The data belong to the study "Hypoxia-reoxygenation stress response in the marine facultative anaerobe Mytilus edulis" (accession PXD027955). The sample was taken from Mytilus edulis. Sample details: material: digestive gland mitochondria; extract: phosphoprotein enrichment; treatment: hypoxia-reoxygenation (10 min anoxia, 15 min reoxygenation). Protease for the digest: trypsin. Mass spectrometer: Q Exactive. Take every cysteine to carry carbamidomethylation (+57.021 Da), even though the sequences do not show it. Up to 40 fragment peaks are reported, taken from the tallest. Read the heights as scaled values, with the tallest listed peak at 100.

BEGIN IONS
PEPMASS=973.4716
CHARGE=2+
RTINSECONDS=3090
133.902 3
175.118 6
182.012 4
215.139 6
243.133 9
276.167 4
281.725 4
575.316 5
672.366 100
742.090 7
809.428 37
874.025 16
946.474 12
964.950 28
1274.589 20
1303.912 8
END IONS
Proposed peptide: LELTADENNHHPGELTR - 0.90
Precursor error: -0.2 ppm | Matched intensity: 84% | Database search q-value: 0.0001 | From protein: TLDc domain-containing protein (MEDL_43653, A0A8S3TBC5) | Neutral mass: 1944.929 Da | Residues the ladder does not order: L1-E2, L3-N9, G13-L15
Fragment matches: 175.118 (y1); 215.139 (a2); 243.133 (b2); 276.167 (y2); 575.316 (y5); 672.366 (y6); 809.428 (y7); 946.474 (y8); 964.950 (precursor-NH3(2+)); 1274.589 (b11)